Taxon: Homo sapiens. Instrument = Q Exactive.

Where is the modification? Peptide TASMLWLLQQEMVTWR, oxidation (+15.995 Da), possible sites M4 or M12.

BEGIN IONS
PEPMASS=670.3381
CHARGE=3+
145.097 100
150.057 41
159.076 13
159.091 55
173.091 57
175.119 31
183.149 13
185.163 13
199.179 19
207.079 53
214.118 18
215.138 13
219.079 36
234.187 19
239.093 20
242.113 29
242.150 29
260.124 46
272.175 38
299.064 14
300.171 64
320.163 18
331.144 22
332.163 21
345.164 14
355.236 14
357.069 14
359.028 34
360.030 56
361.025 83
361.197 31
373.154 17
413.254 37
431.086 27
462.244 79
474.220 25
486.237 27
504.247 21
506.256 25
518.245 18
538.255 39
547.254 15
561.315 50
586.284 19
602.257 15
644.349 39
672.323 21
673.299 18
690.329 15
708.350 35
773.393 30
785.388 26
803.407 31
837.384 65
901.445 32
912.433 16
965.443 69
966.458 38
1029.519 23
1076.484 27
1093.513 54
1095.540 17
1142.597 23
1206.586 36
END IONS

M12, not M4, is consistent with y6 at 837.384, y7 at 965.443 and y8 at 1093.513. M12 is the modified position, so the peptide reads TASMLWLLQQEM[Oxidation]VTWR.

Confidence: confident, 99%
Assignments:
145.097  a2
159.076  int. AS
159.091  Imm-W
173.091  b2
175.119  y1
219.079  int. SM
242.113  b3-H2O
242.150  int. LQ
260.124  b3
272.175  int. LW-CO
300.171  int. LW
332.163  int. SML
355.236  int. LLQ
361.197  y2
373.154  b4-H2O
413.254  int. LWL
462.244  y3
474.220  y7-H2O++
486.237  b5-H2O
504.247  b5
518.245  int. SMLW
538.255  y8-H2O++
547.254  y8++
561.315  y4
644.349  y5-CH4SO
672.323  b6-H2O
690.329  b6
708.350  y5
773.393  y6-CH4SO
785.388  b7-H2O
803.407  b7
837.384  y6
901.445  y7-CH4SO
965.443  y7
966.458  y7 isotope
1029.519  y8-CH4SO
1076.484  y8-NH3
1093.513  y8
1142.597  y9-CH4SO
1206.586  y9